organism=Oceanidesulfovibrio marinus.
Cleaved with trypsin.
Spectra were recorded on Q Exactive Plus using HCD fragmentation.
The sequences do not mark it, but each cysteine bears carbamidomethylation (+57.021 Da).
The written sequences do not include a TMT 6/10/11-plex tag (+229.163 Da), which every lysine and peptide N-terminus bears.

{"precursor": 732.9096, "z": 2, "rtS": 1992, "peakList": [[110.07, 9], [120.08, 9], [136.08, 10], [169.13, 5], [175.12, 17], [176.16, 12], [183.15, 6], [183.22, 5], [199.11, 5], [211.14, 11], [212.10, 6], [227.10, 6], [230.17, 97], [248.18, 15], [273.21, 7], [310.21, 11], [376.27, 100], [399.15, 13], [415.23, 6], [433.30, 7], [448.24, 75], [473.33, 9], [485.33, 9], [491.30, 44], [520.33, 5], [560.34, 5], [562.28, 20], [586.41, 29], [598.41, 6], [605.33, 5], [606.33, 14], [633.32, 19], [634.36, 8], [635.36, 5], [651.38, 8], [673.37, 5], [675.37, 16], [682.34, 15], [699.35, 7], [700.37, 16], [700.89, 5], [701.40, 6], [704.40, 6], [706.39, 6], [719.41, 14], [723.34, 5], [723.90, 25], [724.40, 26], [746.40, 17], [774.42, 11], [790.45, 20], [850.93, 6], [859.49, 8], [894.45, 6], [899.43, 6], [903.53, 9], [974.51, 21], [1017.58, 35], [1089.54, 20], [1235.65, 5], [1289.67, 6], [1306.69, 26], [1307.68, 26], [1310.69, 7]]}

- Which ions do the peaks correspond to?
  230.17,cleaved tag
376.27,y1
448.24,b1
491.30,y2
562.28,b2
606.33,y3
675.37,b3
701.40,y4-H2O
719.41,y4
723.90,prec-H2O 2+
724.40,prec-NH3 2+
746.40,b4
790.45,y5
859.49,b5
903.53,y6
974.51,b6
1017.58,y7
1089.54,b7

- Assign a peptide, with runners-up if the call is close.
  #1 W[+31.9898]NLALDDK: 0.90